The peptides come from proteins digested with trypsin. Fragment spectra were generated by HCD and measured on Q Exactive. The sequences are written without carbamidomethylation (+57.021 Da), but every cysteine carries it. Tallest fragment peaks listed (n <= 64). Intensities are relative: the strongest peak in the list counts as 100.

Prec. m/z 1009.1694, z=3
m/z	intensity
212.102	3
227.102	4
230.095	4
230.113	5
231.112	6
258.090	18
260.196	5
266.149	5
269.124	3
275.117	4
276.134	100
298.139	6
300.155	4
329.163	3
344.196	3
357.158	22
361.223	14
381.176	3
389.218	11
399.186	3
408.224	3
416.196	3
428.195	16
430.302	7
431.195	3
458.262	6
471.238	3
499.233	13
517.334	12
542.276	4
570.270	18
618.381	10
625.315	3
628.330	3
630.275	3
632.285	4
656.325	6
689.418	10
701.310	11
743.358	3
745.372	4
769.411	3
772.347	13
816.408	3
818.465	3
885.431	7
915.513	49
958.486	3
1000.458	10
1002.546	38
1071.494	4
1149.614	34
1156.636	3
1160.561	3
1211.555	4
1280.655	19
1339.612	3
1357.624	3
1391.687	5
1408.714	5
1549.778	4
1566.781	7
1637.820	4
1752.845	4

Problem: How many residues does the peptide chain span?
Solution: It contains 30 residues.

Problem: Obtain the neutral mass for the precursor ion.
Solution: From (m/z − 1.00728) × 3 we get 3024.486 Da.

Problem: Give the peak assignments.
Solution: 260.196 [y2 +IK], 430.302 [y4 +GL], 517.334 [y5 +S], 618.381 [y6 +T], 689.418 [y7 +A], 818.465 [y8 +E], 915.513 [y9 +P], 458.262 [y9(2+)], 1002.546 [y10 +S], 1149.614 [y11 +F], 1280.655 [y12 +M], 1408.714 [y13 +Q], 1566.781 [y15 +GT], 1637.820 [y16 +A], 1752.845 [y17 +D], 276.134 [b3 +GFA], 389.218 [b4 +I], 745.372 [b7 +PCV], 816.408 [b8 +A], 958.486 [b10 +AA], 1160.561 [b12 +MA], 1391.687 [y13-NH3], 361.223 [a4], 212.102 [int. TQ-H2O], 227.102 [int. PE], 230.095 [int. PC-CO], 230.113 [int. TQ], 258.090 [int. PC], 298.139 [int. PEA], 300.155 [int. ALD], 357.158 [int. PCV], 399.186 [int. PEAT], 428.195 [int. PCVA], 431.195 [int. MALD], 499.233 [int. PCVAA], 570.270 [int. PCVAAA]

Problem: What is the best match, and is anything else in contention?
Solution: GFAIPCVAAAMALDAGTQMFSPEATSGLIK
Estimated confidence: firm, 99%

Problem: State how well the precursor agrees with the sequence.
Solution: The expected m/z is 1009.1659, making the error +3.5 ppm.